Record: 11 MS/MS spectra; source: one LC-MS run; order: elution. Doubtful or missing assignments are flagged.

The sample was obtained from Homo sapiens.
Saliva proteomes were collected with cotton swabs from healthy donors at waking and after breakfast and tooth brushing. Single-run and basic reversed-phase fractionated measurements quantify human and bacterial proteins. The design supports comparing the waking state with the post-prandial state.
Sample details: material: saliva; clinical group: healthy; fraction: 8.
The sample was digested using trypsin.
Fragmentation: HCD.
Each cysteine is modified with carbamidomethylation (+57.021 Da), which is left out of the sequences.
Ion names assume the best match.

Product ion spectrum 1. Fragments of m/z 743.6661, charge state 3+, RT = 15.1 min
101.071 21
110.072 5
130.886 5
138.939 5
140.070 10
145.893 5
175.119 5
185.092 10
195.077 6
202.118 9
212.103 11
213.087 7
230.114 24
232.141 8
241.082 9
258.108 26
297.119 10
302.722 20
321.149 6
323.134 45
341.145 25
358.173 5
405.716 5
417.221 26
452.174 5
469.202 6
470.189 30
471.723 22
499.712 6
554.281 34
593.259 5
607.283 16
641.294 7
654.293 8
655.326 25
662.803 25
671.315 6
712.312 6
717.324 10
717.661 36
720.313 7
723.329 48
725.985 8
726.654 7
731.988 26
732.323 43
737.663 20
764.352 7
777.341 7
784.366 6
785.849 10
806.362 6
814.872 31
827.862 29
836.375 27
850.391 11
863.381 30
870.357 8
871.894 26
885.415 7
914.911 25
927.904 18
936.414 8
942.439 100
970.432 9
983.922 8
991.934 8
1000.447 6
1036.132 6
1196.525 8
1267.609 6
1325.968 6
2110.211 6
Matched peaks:
* 942.44 = y9
* 554.28 = y5
* 470.19 = b4-NH3
* 863.38 = y16-NH3 2+
* 827.86 = y15-NH3 2+
* 836.38 = y15 2+
* 417.22 = y4
* 258.11 = int. QE
* 871.89 = y16 2+
* 655.33 = y6
* 662.80 = y12-NH3 2+
* 341.15 = b3-NH3
* 230.11 = b2
* 471.72 = y9 2+
* 101.07 = a1
* 737.66 = p-H2O 3+
* 927.90 = y17-NH3 2+
* 607.28 = y11 2+
* 212.10 = b2-H2O
* 785.85 = y14 2+
* 202.12 = a2
* 1196.53 = y11-NH3
* 936.41 = y17 2+
* 870.36 = b8-H2O
* 232.14 = y2
* 991.93 = y18-NH3 2+
* 213.09 = b2-NH3
* 641.29 = b6-H2O
* 720.31 = y13-NH3 2+
* 885.42 = y8
* 777.34 = y14-NH3 2+
* 1000.45 = y18 2+
* 784.37 = y7
* 671.32 = y12 2+
* 469.20 = b4-H2O
* 110.07 = Imm-H
* 175.12 = y1
* 358.17 = b3
Top hit: QTQEATNDQN(deam)RGTETHGQGR
Estimated confidence: favoured, 80%
Runners-up: QTQEATNDQ(deam)NRGTETHGQGR (outside chance, 20%)

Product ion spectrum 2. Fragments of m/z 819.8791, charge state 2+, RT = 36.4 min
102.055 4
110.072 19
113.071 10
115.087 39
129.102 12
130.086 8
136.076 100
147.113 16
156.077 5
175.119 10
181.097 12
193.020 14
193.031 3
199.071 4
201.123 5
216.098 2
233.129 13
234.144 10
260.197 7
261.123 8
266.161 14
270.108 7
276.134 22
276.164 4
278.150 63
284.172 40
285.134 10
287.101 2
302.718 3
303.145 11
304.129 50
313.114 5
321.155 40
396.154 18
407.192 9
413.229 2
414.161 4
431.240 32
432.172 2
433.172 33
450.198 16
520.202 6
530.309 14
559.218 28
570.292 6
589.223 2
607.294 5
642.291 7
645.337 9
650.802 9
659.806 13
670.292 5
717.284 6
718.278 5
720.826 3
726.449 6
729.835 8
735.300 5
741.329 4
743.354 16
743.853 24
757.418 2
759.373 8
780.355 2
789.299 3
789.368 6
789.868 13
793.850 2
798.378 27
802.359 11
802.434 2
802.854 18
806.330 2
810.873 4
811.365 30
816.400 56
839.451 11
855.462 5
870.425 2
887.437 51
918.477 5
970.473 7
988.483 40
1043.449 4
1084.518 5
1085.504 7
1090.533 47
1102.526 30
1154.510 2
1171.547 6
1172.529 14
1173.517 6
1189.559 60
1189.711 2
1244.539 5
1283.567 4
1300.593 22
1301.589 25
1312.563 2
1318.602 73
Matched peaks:
* 136.08 = Imm-Y
* 1318.60 = y12
* 1189.56 = y11
* 816.40 = y7
* 887.44 = y8
* 304.13 = b2-NH3
* 284.17 = y2
* 988.48 = y9
* 321.16 = b2
* 433.17 = b3-NH3
* 431.24 = y3
* 811.37 = p-NH3 2+
* 1102.53 = y10
* 1301.59 = y12-H2O M+1
* 1300.59 = y12-H2O
* 110.07 = Imm-H
* 450.20 = b3
* 147.11 = y1
* 530.31 = y4
* 1172.53 = y11-NH3
* 266.16 = y2-H2O
* 659.81 = y12 2+
* 129.10 = y1-H2O
* 303.15 = b2-H2O
* 285.13 = int. FH
* 650.80 = y12-H2O 2+
* 645.34 = y5
* 759.37 = y6
* 729.84 = y13-NH3 2+
* 130.09 = y1-NH3
* 1085.50 = y10-NH3
* 970.47 = y9-H2O
* 520.20 = b4-NH3
* 1171.55 = y11-H2O
* 735.30 = b6-NH3
* 1084.52 = y10-H2O
* 102.06 = Imm-E
* 810.87 = p-H2O 2+
* 216.10 = int. NT
* 413.23 = y3-H2O
* 432.17 = int. ESNT
* 806.33 = b7-NH3
* 287.10 = int. GND
Top hit: YR(cit)ESNTAGNDVFHK
Estimated confidence: secure, 99%
Calculated monoisotopic mass: 1637.7434 Da; Precursor error: +0.2 ppm

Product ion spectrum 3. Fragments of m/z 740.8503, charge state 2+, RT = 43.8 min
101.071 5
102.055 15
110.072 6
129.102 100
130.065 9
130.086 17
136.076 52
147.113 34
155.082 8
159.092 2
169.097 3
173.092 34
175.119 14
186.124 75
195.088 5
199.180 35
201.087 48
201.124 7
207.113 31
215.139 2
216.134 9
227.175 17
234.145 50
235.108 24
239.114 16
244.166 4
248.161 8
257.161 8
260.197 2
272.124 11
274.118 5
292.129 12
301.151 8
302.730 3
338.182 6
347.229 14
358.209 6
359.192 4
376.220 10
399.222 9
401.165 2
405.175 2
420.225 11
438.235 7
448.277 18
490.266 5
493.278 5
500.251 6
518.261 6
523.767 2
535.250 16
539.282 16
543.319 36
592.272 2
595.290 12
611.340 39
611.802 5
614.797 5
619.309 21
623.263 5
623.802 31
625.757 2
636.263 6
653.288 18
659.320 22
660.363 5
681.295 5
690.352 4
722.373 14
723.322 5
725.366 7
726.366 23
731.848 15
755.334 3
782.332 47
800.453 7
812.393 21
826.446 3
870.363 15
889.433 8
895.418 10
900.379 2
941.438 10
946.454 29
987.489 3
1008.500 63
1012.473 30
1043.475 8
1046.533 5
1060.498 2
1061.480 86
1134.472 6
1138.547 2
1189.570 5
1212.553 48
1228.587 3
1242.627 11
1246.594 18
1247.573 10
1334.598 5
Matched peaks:
* 129.10 = y1-H2O
* 1061.48 = y9
* 186.12 = int. GK
* 136.08 = Imm-Y
* 234.15 = y2
* 611.34 = y5
* 147.11 = y1
* 207.11 = a2
* 623.80 = y11 2+
* 946.45 = y8
* 235.11 = b2
* 726.37 = y6
* 659.32 = y12 2+
* 448.28 = y4
* 1246.59 = y11
* 130.09 = y1-NH3
* 535.25 = b5
* 731.85 = p-H2O 2+
* 870.36 = b8
* 347.23 = y3
* 595.29 = y10 2+
* 292.13 = b3
* 420.23 = b4
* 216.13 = y2-H2O
* 257.16 = int. AGK
* 889.43 = y7
* 1043.48 = y9-H2O
* 301.15 = int. GKD
* 201.12 = int. LS
* 1134.47 = b10
* 274.12 = b3-H2O
* 1334.60 = b12
* 1189.57 = y10
* 614.80 = y11-H2O 2+
* 1228.59 = y11-H2O
* 755.33 = b7
* 215.14 = int. TL
* 592.27 = b6
Top hit: YAGKDGYN(deam)YTLSK
Estimated confidence: secure, 99%
Calculated monoisotopic mass: 1479.6882 Da; Precursor error: -1.4 ppm

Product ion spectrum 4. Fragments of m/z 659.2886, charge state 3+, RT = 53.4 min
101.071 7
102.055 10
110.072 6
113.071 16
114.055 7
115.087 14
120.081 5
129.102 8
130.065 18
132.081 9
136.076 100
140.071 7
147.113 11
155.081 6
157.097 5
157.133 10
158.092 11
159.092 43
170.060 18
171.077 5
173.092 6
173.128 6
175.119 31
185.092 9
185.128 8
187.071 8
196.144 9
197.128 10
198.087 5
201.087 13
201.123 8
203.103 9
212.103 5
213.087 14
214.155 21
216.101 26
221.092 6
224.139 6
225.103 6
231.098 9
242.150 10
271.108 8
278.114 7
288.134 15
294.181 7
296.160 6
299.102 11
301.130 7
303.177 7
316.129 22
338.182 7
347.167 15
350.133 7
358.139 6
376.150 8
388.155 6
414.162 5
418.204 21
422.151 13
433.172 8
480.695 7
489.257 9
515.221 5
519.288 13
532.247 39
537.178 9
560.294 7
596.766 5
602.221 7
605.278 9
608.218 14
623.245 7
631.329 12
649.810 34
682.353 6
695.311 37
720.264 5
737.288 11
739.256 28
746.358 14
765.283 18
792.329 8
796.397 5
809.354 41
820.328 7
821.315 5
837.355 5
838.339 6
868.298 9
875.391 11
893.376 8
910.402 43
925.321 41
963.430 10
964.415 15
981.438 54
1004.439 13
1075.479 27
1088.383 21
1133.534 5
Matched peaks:
* 136.08 = Imm-Y
* 981.44 = y9
* 910.40 = y8
* 159.09 = Imm-W
* 809.35 = y7
* 532.25 = y5
* 695.31 = y6
* 175.12 = y1
* 316.13 = b2
* 418.20 = y4
* 288.13 = a2
* 347.17 = y3
* 964.42 = y9-NH3
* 737.29 = b6
* 158.09 = y1-NH3
* 963.43 = y9-H2O
* 102.06 = Imm-E
* 893.38 = y8-NH3
* 792.33 = y7-NH3
* 623.25 = b5
* 278.11 = int. YN
* 820.33 = b7-H2O
* 173.09 = int. AT
* 155.08 = int. AT-H2O
* 221.09 = int. GY
* 838.34 = b7
* 720.26 = b6-NH3
* 515.22 = y5-NH3
* 821.32 = b7-NH3
Top hit: WESGYNTR(cit)ATNYNAGDR
Estimated confidence: secure, 99%
Calculated monoisotopic mass: 1974.8456 Da; Precursor error: -0.8 ppm

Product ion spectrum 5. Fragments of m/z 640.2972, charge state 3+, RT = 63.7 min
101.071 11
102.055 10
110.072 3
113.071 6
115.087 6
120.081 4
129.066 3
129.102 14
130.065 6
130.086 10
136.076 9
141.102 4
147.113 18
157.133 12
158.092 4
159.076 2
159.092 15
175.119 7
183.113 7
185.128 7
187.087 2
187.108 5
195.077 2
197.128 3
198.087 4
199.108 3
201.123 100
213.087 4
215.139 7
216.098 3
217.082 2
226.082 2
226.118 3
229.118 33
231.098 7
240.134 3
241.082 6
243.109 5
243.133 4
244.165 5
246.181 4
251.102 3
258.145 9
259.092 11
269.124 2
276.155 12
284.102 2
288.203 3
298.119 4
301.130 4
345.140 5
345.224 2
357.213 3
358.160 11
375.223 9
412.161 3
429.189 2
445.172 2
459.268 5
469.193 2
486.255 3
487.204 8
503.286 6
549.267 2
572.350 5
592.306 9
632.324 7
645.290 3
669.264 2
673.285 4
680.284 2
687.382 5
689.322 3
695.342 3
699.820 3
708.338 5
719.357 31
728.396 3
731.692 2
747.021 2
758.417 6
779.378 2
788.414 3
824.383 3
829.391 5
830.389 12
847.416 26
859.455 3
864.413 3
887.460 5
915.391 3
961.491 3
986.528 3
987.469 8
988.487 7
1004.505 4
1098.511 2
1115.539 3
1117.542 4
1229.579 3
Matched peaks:
* 201.12 = a2
* 229.12 = b2
* 719.36 = y6
* 847.42 = y7
* 147.11 = y1
* 159.09 = Imm-W
* 129.10 = y1-H2O
* 830.39 = y7-NH3
* 276.16 = y2
* 101.07 = Imm-Q
* 259.09 = int. EE
* 358.16 = b3
* 102.06 = Imm-E
* 130.09 = y1-NH3
* 258.15 = y2-H2O
* 375.22 = y3
* 487.20 = b4
* 987.47 = y8-NH3
* 215.14 = int. LE-CO
* 231.10 = int. EE-CO
* 632.32 = y5
* 241.08 = int. EE-H2O
* 503.29 = y4
* 708.34 = y11-NH3 2+
* 345.14 = int. QSE
* 243.11 = int. NQ
* 243.13 = int. LE
* 1004.51 = y8
* 673.29 = b5
* 301.13 = int. WN
* 198.09 = int. QS-H2O
* 1115.54 = y9-NH3
* 486.26 = y4-NH3
* 1229.58 = y10-NH3
* 216.10 = int. QS
* 357.21 = y3-H2O
* 645.29 = a5
* 915.39 = b7
* 469.19 = b4-H2O
* 429.19 = int. WNQ
* 445.17 = int. EEW
* 217.08 = int. SE
Top hit: DLEEWNQR(cit)QSEQVEK
Estimated confidence: secure, 98%
Calculated monoisotopic mass: 1917.8704 Da; Precursor error: -0.4 ppm

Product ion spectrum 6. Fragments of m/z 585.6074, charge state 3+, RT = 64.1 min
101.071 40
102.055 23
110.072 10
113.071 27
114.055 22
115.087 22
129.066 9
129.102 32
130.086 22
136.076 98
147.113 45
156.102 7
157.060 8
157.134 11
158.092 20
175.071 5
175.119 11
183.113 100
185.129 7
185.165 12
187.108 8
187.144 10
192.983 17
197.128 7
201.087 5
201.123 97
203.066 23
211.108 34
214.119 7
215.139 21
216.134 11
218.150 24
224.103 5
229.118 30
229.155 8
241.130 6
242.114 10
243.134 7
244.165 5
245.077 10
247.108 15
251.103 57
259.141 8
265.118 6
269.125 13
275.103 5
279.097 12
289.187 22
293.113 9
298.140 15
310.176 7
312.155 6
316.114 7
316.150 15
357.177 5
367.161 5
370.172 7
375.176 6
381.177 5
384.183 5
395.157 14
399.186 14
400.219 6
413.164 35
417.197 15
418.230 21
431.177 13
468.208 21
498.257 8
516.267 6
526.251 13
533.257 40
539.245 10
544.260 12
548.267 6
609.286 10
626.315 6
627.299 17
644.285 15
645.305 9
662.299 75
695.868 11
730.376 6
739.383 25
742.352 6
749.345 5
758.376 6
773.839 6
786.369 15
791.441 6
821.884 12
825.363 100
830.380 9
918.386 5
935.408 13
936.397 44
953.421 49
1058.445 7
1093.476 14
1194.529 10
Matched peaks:
* 825.36 = y7
* 136.08 = Imm-Y
* 201.12 = a2
* 662.30 = y6
* 953.42 = y8
* 147.11 = y1
* 936.40 = y8-NH3
* 533.26 = y5
* 101.07 = Imm-Q
* 413.16 = b4-H2O
* 211.11 = b2-H2O
* 129.10 = y1-H2O
* 229.12 = b2
* 218.15 = y2
* 102.06 = a1
* 203.07 = int. SD
* 130.09 = y1-NH3
* 289.19 = y3
* 215.14 = int. LT
* 418.23 = y4
* 468.21 = y8-H2O 2+
* 627.30 = b6-H2O
* 417.20 = int. SDLT
* 316.15 = b3
* 298.14 = b3-H2O
* 644.29 = y6-H2O
* 1093.48 = y9-NH3
* 431.18 = b4
* 526.25 = b5-H2O
* 935.41 = y8-H2O
* 544.26 = b5
* 1194.53 = y10-NH3
* 245.08 = int. ED
* 187.14 = int. LT-CO
* 645.31 = b6
* 293.11 = int. YE
* 187.11 = int. VS
* 259.14 = int. TR(cit)
* 197.13 = int. LT-H2O
* 316.11 = int. DEA
* 265.12 = int. YE-CO
* 516.27 = a5
* 400.22 = y4-H2O
* 241.13 = int. TR(cit)-H2O
* 175.07 = int. SD-CO
* 201.09 = int. EA
* 275.10 = int. YE-H2O
Top hit: EVSDLTR(cit)QYEDEAAK
Estimated confidence: secure, 99%
Calculated monoisotopic mass: 1753.8006 Da; Precursor error: -0.2 ppm

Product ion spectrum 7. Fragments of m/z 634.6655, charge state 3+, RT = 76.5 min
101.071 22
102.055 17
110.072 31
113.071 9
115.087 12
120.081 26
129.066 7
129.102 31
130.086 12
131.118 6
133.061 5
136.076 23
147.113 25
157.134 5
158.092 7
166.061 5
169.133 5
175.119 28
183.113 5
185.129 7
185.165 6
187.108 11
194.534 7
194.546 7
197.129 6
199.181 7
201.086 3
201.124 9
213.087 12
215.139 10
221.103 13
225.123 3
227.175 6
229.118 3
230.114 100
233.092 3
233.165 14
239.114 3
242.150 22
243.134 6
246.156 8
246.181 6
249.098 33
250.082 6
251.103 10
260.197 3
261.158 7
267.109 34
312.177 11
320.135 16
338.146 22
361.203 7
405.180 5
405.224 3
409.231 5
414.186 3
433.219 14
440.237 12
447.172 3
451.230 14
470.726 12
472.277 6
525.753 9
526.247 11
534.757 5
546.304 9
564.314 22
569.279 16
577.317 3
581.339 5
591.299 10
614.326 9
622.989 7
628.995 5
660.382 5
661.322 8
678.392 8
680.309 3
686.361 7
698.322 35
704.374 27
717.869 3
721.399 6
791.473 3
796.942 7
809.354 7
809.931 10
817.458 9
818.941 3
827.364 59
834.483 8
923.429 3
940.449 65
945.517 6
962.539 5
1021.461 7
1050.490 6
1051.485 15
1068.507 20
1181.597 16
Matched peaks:
* 940.45 = y7
* 827.36 = y6
* 698.32 = y5
* 267.11 = b2
* 249.10 = b2-H2O
* 110.07 = Imm-H
* 175.12 = y1
* 704.37 = b6-NH3
* 242.15 = int. LQ
* 338.15 = b3
* 564.31 = b5
* 101.07 = Imm-Q
* 1068.51 = y8
* 102.06 = a1
* 569.28 = y4
* 1181.60 = y9
* 320.14 = b3-H2O
* 1051.49 = y8-NH3
* 451.23 = b4
* 433.22 = b4-H2O
* 440.24 = y3
* 470.73 = y7 2+
* 526.25 = y8-NH3 2+
* 312.18 = y2
* 591.30 = y9 2+
* 215.14 = int. LE-CO
* 809.93 = y13-NH3 2+
* 546.30 = b5-H2O
* 525.75 = y8-H2O 2+
* 817.46 = b7-NH3
* 834.48 = b7
* 661.32 = y10-NH3 2+
* 199.18 = int. LL-CO
* 809.35 = y6-H2O
* 361.20 = b6 2+
* 185.13 = int. AL
* 158.09 = y1-NH3
* 721.40 = b6
* 243.13 = int. LE
* 227.18 = int. LL
* 945.52 = b8-NH3
* 1050.49 = y8-H2O
* 405.18 = y6-H2O 2+
* 409.23 = b7-NH3 2+
* 157.13 = int. AL-CO
* 962.54 = b8
* 534.76 = y8 2+
* 629.00 = p-NH3 3+
* 239.11 = a2
* 717.87 = y11-NH3 2+
* 414.19 = y6 2+
* 923.43 = y7-NH3
* 225.12 = int. LE-H2O
* 680.31 = y5-H2O
Top hit: EHALLR(cit)LQLEEEQHR
Estimated confidence: secure, 99%
Calculated monoisotopic mass: 1900.9755 Da; Precursor error: -0.4 ppm

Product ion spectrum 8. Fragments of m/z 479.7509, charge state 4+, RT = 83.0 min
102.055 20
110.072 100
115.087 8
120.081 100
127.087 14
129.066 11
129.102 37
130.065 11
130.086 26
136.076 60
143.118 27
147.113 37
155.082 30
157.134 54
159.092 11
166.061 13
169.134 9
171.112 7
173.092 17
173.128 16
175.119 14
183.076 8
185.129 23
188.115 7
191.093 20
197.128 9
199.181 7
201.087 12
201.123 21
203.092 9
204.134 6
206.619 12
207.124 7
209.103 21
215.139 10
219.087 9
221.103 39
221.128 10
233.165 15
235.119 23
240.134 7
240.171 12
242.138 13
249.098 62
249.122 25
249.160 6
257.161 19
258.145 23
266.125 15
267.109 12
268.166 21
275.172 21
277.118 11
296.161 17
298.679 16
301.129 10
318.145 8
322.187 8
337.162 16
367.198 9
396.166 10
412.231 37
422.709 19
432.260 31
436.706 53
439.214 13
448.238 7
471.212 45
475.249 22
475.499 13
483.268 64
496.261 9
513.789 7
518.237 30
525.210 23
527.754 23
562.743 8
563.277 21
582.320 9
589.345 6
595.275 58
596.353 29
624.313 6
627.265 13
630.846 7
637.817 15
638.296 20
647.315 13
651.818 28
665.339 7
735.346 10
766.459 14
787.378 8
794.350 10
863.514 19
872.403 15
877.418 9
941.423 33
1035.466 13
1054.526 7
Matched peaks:
* 110.07 = Imm-H
* 120.08 = Imm-F
* 483.27 = y4
* 249.10 = b2-H2O
* 136.08 = Imm-Y
* 595.28 = b10-H2O 2+
* 157.13 = int. LA-CO
* 436.71 = b7-H2O 2+
* 147.11 = y1
* 129.10 = y1-H2O
* 412.23 = y3
* 432.26 = y8 2+
* 518.24 = b8-H2O 2+
* 155.08 = int. PG
* 596.35 = y5
* 651.82 = b11-H2O 2+
* 143.12 = int. GL-CO
* 130.09 = y1-NH3
* 249.12 = int. FE-CO
* 258.15 = y2-NH3
* 235.12 = int. PH
* 525.21 = b4-H2O
* 185.13 = int. LA
* 475.25 = p-H2O 4+
* 209.10 = int. AH
* 268.17 = int. PGL
* 275.17 = y2
* 638.30 = b5-H2O
* 102.06 = a1
* 863.51 = y8
* 257.16 = y2-H2O
* 298.68 = y5 2+
* 337.16 = int. AHQ
* 872.40 = b7-H2O
* 266.13 = int. HQ
* 127.09 = int. PG-CO
* 766.46 = y7
* 242.14 = y4 2+
* 475.50 = p-NH3 4+
* 1035.47 = b8-H2O
* 267.11 = b2
* 206.62 = y3 2+
* 277.12 = int. FE
* 301.13 = int. HY
* 396.17 = b3-H2O
* 735.35 = b6-H2O
* 582.32 = y10 2+
* 322.19 = int. LAH
* 318.15 = int. YPG
* 665.34 = int. PHYPGL
* 630.85 = y11 2+
* 171.11 = int. GL
* 207.12 = int. PH-CO
* 513.79 = y9 2+
* 589.35 = int. PGLLAH
Top hit: (ac)-SHFELPHYPGLLAHQK
Estimated confidence: secure, 99%
Calculated monoisotopic mass: 1914.9741 Da; Precursor error: +0.2 ppm

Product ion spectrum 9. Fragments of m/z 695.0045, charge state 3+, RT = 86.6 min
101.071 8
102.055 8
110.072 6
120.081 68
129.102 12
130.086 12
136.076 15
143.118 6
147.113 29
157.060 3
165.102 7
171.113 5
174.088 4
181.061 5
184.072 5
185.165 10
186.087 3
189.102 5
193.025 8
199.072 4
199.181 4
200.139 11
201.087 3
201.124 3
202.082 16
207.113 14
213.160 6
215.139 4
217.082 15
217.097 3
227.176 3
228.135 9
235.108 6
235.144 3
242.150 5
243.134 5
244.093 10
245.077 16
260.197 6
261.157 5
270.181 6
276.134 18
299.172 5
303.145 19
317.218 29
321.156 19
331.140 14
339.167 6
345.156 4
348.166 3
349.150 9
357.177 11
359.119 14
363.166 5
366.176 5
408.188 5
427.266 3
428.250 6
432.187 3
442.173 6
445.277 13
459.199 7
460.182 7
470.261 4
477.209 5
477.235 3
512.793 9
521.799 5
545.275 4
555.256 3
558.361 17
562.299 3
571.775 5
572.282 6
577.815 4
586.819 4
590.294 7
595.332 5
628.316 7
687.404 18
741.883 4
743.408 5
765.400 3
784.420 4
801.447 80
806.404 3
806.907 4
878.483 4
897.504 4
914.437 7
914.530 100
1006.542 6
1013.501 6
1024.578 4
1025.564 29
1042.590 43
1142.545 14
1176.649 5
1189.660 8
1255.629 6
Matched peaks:
* 147.11 = y1
* 245.08 = b2
* 217.08 = a2
* 1142.55 = y10
* 359.12 = b3
* 130.09 = y1-NH3
* 129.10 = y1-H2O
* 102.06 = Imm-E
* 628.32 = y11 2+
* 914.44 = y8
* 1255.63 = y11
* 1013.50 = y9
* 572.28 = y10 2+ M+1
* 110.07 = Imm-H
* 261.16 = y2
* 571.78 = y10 2+
* 741.88 = y13 2+
* 806.91 = y14 2+ M+1
* 806.40 = y14 2+
* 477.24 = y4
Top hit: DQ(deam)NLENLIEVNSHVSENK
Estimated confidence: favoured, 65%
Runners-up: DQN(deam)LENLIEVNSHVSENK (outside chance, 30%)

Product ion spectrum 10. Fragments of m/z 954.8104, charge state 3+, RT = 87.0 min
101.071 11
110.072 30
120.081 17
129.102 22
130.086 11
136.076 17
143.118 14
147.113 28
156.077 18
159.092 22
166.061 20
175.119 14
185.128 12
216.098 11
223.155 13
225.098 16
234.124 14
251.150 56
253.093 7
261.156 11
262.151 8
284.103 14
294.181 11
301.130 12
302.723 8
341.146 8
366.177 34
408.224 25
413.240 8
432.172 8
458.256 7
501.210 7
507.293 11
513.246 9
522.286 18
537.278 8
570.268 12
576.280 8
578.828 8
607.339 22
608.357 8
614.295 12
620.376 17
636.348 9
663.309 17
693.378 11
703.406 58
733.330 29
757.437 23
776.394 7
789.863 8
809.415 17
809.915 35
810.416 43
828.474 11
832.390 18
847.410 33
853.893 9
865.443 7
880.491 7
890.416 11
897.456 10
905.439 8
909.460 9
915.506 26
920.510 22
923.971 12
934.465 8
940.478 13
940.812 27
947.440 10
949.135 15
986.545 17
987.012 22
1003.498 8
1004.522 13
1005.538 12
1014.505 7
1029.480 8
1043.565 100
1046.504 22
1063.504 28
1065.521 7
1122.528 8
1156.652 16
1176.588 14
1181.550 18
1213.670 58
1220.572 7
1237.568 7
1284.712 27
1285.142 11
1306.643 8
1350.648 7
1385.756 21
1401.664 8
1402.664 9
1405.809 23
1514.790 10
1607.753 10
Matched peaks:
* 1043.57 = y10
* 1213.67 = y12
* 251.15 = b2
* 366.18 = b3
* 110.07 = Imm-H
* 733.33 = b6
* 147.11 = y1
* 1284.71 = y13
* 915.51 = y8
* 408.22 = y3
* 757.44 = y6
* 1046.50 = b9
* 129.10 = y1-H2O
* 987.01 = y20 2+
* 607.34 = y12 2+
* 1385.76 = y14
* 522.29 = y10 2+
* 986.55 = y9
* 120.08 = Imm-F
* 620.38 = y5
* 136.08 = Imm-Y
* 1156.65 = y11
* 225.10 = int. HD-CO
* 949.14 = p-NH3 3+
* 223.16 = a2
* 570.27 = b5
* 294.18 = y2
* 507.29 = y4
* 130.09 = y1-NH3
* 693.38 = y14 2+
* 101.07 = Imm-Q
* 890.42 = b7
* 216.10 = int. SQ
* 828.47 = y7
* 1514.79 = y15
* 947.44 = b8
* 513.25 = b4
* 853.89 = b16 2+
* 789.86 = b14 2+
* 578.83 = y11 2+
* 1306.64 = y25 2+
* 1029.48 = b9-NH3
* 432.17 = int. SSQE
* 458.26 = y8 2+
* 865.44 = y17 2+
* 253.09 = int. HD
* 1220.57 = b11
Top hit: LHDFGYR(cit)GVSSQETAGIGASAHLVNFK
Estimated confidence: secure, 99%
Calculated monoisotopic mass: 2861.4097 Da; Precursor error: -0.1 ppm

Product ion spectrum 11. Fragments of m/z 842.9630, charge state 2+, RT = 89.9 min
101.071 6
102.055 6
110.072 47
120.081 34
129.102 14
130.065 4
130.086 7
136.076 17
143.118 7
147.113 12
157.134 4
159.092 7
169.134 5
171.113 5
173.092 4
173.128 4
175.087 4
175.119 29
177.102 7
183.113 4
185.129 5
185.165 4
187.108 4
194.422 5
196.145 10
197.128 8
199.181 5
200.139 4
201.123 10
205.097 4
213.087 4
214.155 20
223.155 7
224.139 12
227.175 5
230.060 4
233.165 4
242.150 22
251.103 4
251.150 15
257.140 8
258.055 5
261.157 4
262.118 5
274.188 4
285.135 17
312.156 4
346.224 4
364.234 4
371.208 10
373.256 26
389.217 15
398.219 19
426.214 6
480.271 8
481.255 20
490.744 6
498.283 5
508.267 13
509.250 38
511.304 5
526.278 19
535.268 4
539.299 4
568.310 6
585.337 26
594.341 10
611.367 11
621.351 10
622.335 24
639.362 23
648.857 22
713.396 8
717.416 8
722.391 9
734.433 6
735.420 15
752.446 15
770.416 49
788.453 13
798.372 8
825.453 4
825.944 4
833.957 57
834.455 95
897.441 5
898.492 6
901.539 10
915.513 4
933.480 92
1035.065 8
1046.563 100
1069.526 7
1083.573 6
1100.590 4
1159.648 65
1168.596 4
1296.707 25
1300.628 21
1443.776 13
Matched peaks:
* 1046.56 = y9
* 834.46 = p-NH3 2+
* 933.48 = y8
* 1159.65 = y10
* 833.96 = p-H2O 2+
* 770.42 = y7
* 110.07 = Imm-H
* 509.25 = b4-NH3
* 120.08 = Imm-F
* 175.12 = y1
* 373.26 = y3
* 585.34 = y5
* 1296.71 = y11
* 622.34 = b5-NH3
* 639.36 = b5
* 648.86 = y11 2+
* 242.15 = b2
* 214.16 = a2
* 526.28 = b4
* 398.22 = int. LFH
* 136.08 = Imm-Y
* 285.14 = int. FH
* 251.15 = int. HL
* 389.22 = b3
* 735.42 = b6-NH3
* 752.45 = b6
* 1443.78 = y12
* 508.27 = b4-H2O
* 224.14 = b2-H2O
* 611.37 = a5
* 621.35 = b5-H2O
* 371.21 = b3-H2O
* 722.39 = y12 2+
* 257.14 = int. FH-CO
* 713.40 = y6
* 223.16 = int. HL-CO
* 898.49 = b7-NH3
* 101.07 = a1
* 568.31 = y5-NH3
* 734.43 = b6-H2O
* 498.28 = a4
* 511.30 = int. LFHL
* 199.18 = int. LI-CO
* 227.18 = int. LI
* 1100.59 = b9
* 274.19 = y2
* 364.23 = int. HLI
* 915.51 = b7
* 312.16 = int. PDV
* 213.09 = int. PD
Top hit: QLFHLIYGQPDVVR
Estimated confidence: secure, 99%
Calculated monoisotopic mass: 1683.9097 Da; Precursor error: +1.1 ppm